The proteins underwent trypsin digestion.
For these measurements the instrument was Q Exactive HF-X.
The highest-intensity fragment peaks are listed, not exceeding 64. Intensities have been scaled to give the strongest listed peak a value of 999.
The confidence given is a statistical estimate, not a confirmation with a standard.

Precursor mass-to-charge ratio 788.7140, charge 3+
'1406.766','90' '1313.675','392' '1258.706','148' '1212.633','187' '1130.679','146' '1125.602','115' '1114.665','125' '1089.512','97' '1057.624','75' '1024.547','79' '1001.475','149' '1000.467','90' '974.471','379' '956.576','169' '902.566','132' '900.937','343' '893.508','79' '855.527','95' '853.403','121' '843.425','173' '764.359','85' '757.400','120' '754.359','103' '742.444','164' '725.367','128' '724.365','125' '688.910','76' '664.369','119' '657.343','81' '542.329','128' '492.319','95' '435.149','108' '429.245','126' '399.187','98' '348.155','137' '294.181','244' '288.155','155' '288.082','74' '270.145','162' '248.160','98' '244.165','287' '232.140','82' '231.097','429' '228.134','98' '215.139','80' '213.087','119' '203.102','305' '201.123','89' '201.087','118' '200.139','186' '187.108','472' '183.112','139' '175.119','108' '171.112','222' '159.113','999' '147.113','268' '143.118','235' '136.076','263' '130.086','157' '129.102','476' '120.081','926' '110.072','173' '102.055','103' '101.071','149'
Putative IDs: {"SVTEFN(deam)GDTVTSTMTKGDVVFK": "confident, 99%"}
Molecular formula: C102H162N24O38S
Calculated monoisotopic mass: 2363.1203 Da
Precursor error: -0.0 ppm
Intensity explained: 63%
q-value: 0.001
Measured neutral mass: 2363.120 Da
Order not fixed by the main ion series: S1-V2, G7-D8, T9-V10, T15-K16, G17-D18
Interpreted peaks:
'1406.766','90'(unknown) '1313.675','392'(y12) '1258.706','148'(unknown) '1212.633','187'(y11) '1130.679','146'(unknown) '1125.602','115'(y10) '1114.665','125'(unknown) '1089.512','97'(y20 2+) '1057.624','75'(unknown) '1024.547','79'(y9) '1001.475','149'(unknown) '1000.467','90'(unknown) '974.471','379'(y18 2+) '956.576','169'(unknown) '902.566','132'(unknown) '900.937','343'(y17 2+) '893.508','79'(y8) '855.527','95'(unknown) '853.403','121'(unknown) '843.425','173'(y16 2+) '764.359','85'(unknown) '757.400','120'(y14 2+) '754.359','103'(unknown) '742.444','164'(unknown) '725.367','128'(unknown) '724.365','125'(unknown) '688.910','76'(unknown) '664.369','119'(y6) '657.343','81'(y12 2+) '542.329','128'(unknown) '492.319','95'(y4) '435.149','108'(internal-FN(deam)GD) '429.245','126'(unknown) '399.187','98'(b4-H2O) '348.155','137'(unknown) '294.181','244'(y2) '288.155','155'(b3) '288.082','74'(internal-N(deam)GD) '270.145','162'(b3-H2O) '248.160','98'(unknown) '244.165','287'(unknown) '232.140','82'(unknown) '231.097','429'(internal-TE) '228.134','98'(unknown) '215.139','80'(unknown) '213.087','119'(internal-TE-H2O) '203.102','305'(internal-TE-CO) '201.123','89'(internal-VT) '201.087','118'(unknown) '200.139','186'(unknown) '187.108','472'(b2) '183.112','139'(internal-VT-H2O) '175.119','108'(unknown) '171.112','222'(unknown) '159.113','999'(a2) '147.113','268'(y1) '143.118','235'(unknown) '136.076','263'(unknown) '130.086','157'(y1-NH3) '129.102','476'(y1-H2O) '120.081','926'(imm. F) '110.072','173'(unknown) '102.055','103'(imm. E) '101.071','149'(unknown)